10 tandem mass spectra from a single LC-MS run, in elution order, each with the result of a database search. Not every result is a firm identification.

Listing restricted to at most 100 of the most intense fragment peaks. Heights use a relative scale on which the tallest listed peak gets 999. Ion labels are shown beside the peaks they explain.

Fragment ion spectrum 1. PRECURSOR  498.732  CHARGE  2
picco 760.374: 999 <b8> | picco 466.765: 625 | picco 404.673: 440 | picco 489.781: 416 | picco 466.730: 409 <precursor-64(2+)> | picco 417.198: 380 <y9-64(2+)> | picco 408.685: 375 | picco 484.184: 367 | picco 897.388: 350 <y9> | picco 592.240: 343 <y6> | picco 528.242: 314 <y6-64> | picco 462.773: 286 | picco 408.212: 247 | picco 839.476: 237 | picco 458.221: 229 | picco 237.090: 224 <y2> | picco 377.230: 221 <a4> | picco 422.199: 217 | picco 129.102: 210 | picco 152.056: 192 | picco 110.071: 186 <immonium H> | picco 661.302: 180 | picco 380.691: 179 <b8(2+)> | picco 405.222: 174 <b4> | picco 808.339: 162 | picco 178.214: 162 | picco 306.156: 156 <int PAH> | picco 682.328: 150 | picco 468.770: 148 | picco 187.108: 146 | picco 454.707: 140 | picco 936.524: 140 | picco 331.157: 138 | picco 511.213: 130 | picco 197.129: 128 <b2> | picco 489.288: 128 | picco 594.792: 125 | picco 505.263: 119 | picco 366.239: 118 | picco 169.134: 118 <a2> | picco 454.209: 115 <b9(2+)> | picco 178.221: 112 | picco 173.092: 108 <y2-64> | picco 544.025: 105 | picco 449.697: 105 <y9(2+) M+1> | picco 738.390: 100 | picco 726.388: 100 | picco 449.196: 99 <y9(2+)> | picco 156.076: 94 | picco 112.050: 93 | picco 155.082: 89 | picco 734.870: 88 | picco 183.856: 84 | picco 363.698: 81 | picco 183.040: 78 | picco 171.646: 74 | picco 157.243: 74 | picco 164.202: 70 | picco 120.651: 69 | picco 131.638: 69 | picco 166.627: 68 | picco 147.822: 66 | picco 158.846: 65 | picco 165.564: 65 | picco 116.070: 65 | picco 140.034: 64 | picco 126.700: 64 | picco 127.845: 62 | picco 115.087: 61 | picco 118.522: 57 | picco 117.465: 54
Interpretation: VPAHPSGNM(ox)A (prob. 0.80)

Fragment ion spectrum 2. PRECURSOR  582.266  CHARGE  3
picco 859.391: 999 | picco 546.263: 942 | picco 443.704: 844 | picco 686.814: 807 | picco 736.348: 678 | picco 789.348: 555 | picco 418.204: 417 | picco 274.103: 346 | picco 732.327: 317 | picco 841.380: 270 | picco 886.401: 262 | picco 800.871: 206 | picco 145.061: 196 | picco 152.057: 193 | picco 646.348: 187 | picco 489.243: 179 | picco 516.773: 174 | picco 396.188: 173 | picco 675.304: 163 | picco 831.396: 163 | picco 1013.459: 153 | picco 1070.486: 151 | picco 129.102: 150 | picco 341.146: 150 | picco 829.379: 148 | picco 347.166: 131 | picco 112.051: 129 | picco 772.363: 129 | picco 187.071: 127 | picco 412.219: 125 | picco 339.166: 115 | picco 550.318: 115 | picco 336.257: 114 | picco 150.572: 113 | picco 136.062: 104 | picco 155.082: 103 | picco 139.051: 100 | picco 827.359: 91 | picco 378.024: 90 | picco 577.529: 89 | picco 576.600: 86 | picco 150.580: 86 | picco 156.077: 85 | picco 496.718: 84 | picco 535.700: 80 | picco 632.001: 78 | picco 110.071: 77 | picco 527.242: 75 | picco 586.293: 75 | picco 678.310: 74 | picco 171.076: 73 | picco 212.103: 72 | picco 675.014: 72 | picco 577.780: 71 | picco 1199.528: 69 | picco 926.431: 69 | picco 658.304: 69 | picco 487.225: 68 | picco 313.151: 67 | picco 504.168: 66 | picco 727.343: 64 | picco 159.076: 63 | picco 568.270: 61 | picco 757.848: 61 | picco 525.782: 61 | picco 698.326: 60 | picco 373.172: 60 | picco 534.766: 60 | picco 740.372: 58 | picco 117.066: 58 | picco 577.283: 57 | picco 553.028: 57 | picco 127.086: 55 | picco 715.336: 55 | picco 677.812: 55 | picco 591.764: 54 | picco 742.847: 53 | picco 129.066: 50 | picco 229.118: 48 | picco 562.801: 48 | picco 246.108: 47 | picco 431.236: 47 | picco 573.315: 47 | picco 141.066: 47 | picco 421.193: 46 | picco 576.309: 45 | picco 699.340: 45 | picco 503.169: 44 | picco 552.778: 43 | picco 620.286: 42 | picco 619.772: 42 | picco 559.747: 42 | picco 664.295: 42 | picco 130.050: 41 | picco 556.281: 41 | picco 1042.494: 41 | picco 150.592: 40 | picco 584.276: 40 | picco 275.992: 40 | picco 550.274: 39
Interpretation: unknown

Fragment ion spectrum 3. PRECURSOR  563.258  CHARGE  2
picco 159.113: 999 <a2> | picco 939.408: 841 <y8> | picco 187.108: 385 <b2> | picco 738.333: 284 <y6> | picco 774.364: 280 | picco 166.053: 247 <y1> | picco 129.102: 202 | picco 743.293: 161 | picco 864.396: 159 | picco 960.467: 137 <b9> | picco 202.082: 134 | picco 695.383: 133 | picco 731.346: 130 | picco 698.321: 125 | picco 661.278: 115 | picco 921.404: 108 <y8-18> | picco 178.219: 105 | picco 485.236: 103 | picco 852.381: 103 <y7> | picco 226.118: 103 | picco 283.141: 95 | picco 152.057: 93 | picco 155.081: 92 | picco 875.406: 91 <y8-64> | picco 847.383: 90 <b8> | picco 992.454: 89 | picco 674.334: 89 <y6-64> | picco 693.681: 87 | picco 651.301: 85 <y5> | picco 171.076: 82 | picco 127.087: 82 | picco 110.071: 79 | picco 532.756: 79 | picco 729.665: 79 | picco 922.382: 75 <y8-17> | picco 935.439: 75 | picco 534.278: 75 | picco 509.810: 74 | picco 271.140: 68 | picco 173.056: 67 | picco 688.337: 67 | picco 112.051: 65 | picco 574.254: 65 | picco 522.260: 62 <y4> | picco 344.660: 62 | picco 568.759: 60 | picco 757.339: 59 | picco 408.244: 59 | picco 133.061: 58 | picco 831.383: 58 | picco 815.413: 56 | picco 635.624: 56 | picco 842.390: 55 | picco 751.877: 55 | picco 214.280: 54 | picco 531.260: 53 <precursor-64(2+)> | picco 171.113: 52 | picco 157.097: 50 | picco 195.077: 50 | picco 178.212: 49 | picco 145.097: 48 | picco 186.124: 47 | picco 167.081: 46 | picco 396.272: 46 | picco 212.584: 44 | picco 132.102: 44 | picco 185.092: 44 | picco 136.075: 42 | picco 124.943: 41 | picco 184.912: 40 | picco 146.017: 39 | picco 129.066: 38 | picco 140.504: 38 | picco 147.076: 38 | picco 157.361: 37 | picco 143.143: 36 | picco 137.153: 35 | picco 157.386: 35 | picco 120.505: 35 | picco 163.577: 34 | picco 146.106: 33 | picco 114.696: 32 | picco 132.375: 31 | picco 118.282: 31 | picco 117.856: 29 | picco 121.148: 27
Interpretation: SVSNSEKDIM(ox) (prob. 0.99)
Source protein: Cathepsin B (CTSB, P07858)

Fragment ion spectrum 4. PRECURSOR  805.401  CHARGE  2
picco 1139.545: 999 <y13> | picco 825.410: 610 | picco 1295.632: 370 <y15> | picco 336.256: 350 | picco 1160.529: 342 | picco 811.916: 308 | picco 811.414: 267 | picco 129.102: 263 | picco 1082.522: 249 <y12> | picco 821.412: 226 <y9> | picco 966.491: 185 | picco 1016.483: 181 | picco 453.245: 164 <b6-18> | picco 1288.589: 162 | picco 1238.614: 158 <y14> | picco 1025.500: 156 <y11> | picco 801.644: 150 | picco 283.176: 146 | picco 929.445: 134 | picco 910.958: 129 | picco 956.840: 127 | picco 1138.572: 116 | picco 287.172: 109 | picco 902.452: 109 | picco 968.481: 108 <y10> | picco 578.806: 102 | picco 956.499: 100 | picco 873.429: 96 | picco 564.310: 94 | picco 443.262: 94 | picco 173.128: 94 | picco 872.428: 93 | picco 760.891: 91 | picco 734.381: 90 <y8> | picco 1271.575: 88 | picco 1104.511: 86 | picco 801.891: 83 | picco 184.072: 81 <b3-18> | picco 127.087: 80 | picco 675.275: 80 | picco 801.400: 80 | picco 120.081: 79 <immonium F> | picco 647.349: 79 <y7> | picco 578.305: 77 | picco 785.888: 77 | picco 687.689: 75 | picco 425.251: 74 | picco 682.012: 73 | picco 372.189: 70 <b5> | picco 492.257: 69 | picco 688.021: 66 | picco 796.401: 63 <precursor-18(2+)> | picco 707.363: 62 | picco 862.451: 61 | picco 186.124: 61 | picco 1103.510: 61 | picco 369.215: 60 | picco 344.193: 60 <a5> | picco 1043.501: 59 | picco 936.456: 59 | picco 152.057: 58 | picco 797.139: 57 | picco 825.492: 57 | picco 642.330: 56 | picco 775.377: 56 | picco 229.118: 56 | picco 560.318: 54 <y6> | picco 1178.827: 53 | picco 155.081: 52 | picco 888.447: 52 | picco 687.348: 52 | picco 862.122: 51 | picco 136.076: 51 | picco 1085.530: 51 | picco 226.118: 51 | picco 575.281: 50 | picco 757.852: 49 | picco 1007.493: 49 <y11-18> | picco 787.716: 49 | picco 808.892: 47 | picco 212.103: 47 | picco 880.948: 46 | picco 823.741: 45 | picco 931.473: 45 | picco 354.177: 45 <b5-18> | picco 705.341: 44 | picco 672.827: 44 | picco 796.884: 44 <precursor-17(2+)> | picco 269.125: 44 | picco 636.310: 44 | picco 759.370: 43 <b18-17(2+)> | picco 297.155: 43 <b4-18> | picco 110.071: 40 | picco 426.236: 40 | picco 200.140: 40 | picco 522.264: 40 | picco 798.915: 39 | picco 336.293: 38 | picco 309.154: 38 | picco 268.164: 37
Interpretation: GSGLGVGGGFSSSSGRAIG (prob. 0.99)
Source protein: Keratin, type II cytoskeletal 6A (KRT6A, P02538)

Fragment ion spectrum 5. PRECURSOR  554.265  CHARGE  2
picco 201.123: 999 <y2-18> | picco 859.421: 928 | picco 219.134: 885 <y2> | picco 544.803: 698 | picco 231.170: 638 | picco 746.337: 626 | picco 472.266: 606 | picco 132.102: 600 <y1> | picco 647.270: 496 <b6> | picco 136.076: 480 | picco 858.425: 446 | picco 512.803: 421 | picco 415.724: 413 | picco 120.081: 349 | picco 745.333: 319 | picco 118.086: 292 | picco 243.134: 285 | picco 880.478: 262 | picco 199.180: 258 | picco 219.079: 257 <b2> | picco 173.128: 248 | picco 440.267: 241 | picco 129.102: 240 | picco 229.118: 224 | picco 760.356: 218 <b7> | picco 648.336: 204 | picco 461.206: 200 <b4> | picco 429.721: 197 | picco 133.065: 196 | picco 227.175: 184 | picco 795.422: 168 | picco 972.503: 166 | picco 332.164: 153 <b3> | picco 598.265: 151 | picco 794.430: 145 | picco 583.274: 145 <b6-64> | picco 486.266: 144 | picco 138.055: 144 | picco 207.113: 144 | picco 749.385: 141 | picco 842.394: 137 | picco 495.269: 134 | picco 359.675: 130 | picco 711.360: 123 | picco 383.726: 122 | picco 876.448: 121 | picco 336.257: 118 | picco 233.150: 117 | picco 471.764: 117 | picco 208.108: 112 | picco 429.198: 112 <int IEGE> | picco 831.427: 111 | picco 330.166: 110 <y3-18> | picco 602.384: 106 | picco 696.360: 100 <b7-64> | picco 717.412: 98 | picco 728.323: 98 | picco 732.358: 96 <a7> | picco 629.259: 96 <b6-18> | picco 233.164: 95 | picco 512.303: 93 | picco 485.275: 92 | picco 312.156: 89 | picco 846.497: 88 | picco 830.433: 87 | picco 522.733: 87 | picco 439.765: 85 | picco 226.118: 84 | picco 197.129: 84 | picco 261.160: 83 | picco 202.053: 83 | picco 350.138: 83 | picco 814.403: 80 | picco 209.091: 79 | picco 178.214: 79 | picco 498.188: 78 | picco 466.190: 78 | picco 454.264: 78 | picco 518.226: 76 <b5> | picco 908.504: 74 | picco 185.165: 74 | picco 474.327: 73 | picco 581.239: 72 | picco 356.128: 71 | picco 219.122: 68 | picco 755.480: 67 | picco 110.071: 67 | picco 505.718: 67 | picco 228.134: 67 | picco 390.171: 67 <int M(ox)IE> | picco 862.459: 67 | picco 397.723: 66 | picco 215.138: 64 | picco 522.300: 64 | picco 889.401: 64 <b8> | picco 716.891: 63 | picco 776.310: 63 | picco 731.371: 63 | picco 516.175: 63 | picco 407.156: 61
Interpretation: AM(ox)IEGEIESL (prob. 0.99)
Source protein: Ubiquitin carboxyl-terminal hydrolase 25 (USP25, Q9UHP3)

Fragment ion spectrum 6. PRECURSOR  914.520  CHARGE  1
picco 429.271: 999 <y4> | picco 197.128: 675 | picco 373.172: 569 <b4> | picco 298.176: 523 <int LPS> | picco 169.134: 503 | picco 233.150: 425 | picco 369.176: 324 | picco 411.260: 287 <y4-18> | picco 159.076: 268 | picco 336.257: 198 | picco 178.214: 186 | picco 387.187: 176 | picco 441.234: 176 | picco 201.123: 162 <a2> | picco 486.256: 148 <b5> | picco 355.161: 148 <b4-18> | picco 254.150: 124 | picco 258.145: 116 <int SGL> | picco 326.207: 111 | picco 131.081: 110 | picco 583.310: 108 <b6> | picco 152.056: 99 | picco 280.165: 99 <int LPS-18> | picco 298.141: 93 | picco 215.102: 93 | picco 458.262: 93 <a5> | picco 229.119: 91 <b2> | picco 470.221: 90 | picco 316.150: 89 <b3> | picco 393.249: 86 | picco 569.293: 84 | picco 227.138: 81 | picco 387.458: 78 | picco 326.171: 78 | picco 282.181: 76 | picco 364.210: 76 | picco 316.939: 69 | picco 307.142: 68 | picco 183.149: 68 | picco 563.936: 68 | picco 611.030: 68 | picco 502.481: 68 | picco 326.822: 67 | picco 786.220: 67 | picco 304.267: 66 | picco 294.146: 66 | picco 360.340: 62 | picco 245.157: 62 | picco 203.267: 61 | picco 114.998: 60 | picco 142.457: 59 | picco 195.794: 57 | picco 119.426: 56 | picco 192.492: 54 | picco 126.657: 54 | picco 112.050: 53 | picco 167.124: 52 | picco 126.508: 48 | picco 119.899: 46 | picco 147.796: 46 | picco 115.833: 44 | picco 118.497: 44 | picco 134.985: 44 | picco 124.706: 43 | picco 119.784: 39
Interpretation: LDSGLPSLL (prob. 0.70); SAVDLPVTL (prob. 0.20)

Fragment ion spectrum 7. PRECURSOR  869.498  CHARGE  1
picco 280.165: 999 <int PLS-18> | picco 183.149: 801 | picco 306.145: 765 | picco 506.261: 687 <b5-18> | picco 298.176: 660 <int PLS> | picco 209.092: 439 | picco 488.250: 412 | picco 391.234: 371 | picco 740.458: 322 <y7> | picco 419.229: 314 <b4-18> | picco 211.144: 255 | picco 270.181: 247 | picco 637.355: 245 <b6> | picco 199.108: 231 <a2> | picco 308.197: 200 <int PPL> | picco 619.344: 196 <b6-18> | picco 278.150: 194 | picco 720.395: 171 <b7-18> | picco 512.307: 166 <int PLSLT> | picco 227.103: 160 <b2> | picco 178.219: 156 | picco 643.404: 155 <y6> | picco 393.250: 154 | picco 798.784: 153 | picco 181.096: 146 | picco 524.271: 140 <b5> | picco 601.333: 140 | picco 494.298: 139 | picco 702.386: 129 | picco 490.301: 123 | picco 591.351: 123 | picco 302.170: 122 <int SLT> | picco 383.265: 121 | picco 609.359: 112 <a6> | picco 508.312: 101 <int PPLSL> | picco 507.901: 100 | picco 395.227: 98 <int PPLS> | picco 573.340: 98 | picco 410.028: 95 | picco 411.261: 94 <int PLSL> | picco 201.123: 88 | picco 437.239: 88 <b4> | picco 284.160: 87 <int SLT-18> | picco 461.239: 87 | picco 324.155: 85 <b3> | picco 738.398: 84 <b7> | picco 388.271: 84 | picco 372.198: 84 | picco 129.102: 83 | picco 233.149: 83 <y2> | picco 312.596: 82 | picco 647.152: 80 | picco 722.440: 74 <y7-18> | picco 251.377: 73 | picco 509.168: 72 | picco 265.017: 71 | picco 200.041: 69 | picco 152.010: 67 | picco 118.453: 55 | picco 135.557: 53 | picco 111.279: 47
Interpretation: EPPLSLTI (prob. 0.95)
Source protein: Interleukin enhancer-binding factor 3 (ILF3, Q12906)

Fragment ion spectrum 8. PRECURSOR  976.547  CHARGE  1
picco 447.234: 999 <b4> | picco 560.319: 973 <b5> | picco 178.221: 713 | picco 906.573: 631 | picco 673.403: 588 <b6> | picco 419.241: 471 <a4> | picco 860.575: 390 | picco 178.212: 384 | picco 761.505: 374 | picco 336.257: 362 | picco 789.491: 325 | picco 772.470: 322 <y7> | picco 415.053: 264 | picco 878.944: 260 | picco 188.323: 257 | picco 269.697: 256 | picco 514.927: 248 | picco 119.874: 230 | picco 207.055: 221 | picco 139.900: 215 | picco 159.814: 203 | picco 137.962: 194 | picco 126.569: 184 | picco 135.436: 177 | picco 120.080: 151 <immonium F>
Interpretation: FGNKLLDAV (prob. 0.90)
Source protein: Testis-expressed protein 30 (TEX30, Q5JUR7)

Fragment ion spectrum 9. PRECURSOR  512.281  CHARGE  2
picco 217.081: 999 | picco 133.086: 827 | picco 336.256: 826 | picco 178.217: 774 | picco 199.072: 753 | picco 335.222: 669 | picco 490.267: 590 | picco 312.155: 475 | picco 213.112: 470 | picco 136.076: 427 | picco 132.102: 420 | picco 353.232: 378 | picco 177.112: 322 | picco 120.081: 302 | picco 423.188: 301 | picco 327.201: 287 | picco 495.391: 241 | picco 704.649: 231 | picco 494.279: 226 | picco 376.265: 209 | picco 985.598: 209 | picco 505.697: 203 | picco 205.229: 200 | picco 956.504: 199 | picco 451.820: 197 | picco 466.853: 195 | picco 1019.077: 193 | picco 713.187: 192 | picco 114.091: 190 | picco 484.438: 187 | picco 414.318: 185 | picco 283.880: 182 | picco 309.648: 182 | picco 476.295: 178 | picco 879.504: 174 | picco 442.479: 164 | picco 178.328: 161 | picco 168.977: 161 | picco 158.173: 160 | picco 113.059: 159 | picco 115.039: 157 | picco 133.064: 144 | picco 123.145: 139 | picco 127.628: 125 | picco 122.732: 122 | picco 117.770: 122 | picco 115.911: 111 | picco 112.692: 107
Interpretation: no confident match

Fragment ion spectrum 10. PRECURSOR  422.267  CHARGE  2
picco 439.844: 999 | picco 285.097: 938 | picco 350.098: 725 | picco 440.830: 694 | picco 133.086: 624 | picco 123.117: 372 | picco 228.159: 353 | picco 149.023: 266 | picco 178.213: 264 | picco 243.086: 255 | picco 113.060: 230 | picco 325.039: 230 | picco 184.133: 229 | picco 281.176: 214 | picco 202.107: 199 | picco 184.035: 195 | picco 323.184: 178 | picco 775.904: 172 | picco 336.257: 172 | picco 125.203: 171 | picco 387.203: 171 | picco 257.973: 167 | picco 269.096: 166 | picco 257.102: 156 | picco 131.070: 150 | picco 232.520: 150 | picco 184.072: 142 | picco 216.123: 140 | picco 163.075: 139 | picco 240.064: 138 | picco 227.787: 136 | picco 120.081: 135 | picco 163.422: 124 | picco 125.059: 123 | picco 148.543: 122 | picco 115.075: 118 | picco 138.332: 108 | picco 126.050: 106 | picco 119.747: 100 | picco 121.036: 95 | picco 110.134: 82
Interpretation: not identified

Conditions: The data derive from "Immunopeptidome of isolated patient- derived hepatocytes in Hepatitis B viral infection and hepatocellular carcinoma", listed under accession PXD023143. The sample was taken from Homo sapiens. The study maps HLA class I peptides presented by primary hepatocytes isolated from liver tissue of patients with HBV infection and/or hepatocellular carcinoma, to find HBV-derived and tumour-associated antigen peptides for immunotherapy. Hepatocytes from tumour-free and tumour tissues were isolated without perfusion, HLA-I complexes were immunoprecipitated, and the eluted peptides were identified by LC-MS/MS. The sample: extract: HLA-I bound peptides (immunoprecipitation). The experiment did not involve protease digestion of the sample. How were the spectra acquired? On Orbitrap Fusion Lumos, using HCD.